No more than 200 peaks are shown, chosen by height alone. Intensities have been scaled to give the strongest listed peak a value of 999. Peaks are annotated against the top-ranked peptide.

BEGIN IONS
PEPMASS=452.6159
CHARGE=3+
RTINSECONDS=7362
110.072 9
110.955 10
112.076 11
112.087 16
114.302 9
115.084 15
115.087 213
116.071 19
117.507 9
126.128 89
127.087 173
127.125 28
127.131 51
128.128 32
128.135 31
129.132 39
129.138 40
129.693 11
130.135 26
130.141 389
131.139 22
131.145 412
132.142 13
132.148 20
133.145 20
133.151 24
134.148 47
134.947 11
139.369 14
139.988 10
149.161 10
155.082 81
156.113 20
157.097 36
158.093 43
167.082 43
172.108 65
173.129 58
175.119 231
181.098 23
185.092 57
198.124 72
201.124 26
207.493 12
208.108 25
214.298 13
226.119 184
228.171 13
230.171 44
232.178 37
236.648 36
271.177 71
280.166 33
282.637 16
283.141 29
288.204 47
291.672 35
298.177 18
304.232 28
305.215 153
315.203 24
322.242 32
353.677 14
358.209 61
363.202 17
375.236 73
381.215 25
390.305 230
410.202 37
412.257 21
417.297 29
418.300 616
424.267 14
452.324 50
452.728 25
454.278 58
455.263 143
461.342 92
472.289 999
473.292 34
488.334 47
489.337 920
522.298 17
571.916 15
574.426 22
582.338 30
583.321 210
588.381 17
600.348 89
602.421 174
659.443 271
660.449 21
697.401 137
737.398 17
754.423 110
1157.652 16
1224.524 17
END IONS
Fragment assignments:
175.12	y1 +R
288.20	y2 +L
375.24	y3 +S
472.29	y4 +P
236.65	y4^2+
600.35	y5 +Q
697.40	y6 +P
754.42	y7 +G
418.30	b1 +[+304.2071]-L
489.34	b2 +A
602.42	b3 +L
659.44	b4 +G
158.09	y1-17
271.18	y2-17
358.21	y3-17
454.28	y4-18
455.26	y4-17
582.34	y5-18
583.32	y5-17
291.67	y5-18^2+
737.40	y7-17
390.31	a1
461.34	a2
574.43	a3
127.09	internal GP-28
155.08	internal GP
157.10	internal PS-28
167.08	internal PS-18
173.13	internal SL-28
185.09	internal PS
198.12	internal PQ-28
201.12	internal SL
226.12	internal PQ
280.17	internal PSL-18
283.14	internal GPQ
298.18	internal PSL
410.20	internal PQPS
112.09	imm. R-17
305.22	whole tag
126.13	tag reporter
127.13	tag reporter
127.13	tag reporter
128.13	tag reporter
128.14	tag reporter
129.13	tag reporter
129.14	tag reporter
130.14	tag reporter
130.14	tag reporter
131.14	tag reporter
131.15	tag reporter
132.14	tag reporter
132.15	tag reporter
133.15	tag reporter
133.15	tag reporter
134.15	tag reporter
473.29	y4 isotope
660.45	b4 isotope
Candidate: [+304.2071]-LALGPQPSLR
Chance of being right: 99%
Modifications: a TMTpro tag on the N-terminus
Precursor mass error: +0.1 ppm
Bond coverage: 9 of 9
Protein: SH3 and multiple ankyrin repeat domains protein 1 (Shank1, D3YZU1)
Location: 1047-1056
Taxon: Mus musculus
Measured neutral mass: 1354.826 Da
Stretches of unproven order: none

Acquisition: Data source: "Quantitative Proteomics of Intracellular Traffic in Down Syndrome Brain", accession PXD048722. Sample from Mus musculus. The sample: strain: Ts65Dn x B6C3F1 offspring; material: cerebral cortex synaptic fraction; extract: Triton-insoluble synaptic fraction. Cleavage enzyme: trypsin. Which instrument? Orbitrap Fusion.